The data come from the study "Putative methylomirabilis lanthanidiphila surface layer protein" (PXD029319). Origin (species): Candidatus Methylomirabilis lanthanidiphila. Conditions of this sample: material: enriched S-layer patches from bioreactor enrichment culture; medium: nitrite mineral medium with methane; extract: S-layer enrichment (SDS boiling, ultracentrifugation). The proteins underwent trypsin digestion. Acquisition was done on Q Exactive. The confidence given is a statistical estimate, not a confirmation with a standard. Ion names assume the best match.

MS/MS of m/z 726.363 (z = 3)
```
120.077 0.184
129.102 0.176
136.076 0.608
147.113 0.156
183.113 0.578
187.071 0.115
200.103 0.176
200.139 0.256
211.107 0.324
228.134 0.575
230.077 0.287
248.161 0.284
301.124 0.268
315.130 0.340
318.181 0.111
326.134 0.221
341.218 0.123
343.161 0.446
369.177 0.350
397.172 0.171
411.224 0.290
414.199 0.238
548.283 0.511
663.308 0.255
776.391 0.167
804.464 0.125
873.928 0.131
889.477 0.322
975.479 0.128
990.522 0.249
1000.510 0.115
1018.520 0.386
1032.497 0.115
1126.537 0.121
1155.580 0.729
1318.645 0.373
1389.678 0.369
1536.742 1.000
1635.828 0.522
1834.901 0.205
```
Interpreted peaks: {"y1-H2O": 129.102, "imm. Y": 136.076, "y1": 147.113, "internal DA": 187.071, "internal AQ": 200.103, "a2": 200.139, "b2-NH3": 211.107, "b2": 228.134, "internal ND": 230.077, "y2": 248.161, "internal DAQ": 315.130, "internal VFA": 318.181, "b3-NH3": 326.134, "b3": 343.161, "b4-NH3": 397.172, "y3": 411.224, "b4": 414.199, "y4": 548.283, "y5": 663.308, "y6": 776.391, "y14-NH3++": 873.928, "y7": 889.477, "y16++": 975.479, "y8-H2O": 1000.510, "y8": 1018.520, "y17++": 1032.497, "y9": 1155.580, "y10": 1318.645, "y11": 1389.678, "y12": 1536.742, "y13": 1635.828, "y15": 1834.901}
Sequence: LNDAQVFAYHELIDHYTK
Posterior probability: 99%
Elemental formula: C100H145N25O30 | Monoisotopic mass: 2176.0589 Da | Intensity explained: 83% | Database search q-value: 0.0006 | Source protein: Nitric-oxide reductase (MELA_02434, A0A564ZL33) | Residues: 164-181 | Organism: Candidatus Methylomirabilis | Neutral mass: 2176.067 Da | Stretches of unproven order: none